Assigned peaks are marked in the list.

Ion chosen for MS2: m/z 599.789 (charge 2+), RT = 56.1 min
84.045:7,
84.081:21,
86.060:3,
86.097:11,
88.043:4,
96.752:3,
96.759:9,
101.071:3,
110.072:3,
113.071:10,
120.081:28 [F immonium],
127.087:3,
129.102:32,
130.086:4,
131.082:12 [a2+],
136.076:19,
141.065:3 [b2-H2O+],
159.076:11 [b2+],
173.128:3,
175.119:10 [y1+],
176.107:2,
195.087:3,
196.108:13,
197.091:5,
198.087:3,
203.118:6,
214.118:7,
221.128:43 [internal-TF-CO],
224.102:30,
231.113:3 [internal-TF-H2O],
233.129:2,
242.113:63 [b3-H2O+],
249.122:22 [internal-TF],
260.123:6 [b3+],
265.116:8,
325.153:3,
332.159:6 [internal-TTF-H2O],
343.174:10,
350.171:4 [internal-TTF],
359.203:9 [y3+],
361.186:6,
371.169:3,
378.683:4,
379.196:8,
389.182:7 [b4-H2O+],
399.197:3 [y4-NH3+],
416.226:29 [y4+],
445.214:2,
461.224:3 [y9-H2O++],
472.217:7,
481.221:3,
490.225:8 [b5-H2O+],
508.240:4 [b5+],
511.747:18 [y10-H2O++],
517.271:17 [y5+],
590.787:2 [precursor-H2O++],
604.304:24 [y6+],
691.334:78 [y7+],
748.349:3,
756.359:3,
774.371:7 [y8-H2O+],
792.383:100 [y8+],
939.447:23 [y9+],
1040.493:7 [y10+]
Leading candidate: GTTFTSSTGPSR
Posterior probability: 0.99
PTMs: none
Formula: C49H79N15O20
Calculated monoisotopic mass: 1197.5626 Da
Explained intensity: 67%
Cleavages seen: 9 of 11
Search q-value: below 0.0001
From protein: MAM and LDL-receptor class A domain-containing protein 1 (TRIADDRAFT_59472, B3S5T8)
Observed mass: 1197.563 Da
Order not fixed by the main ion series: G1-T2, P10-S11

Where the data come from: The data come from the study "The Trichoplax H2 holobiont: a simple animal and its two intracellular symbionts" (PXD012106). Species: Trichoplax sp. H2. Experimental condition: material: whole animals. Protease for the digest: trypsin. Mass spectrometer: Q Exactive. Fragmentation method: HCD.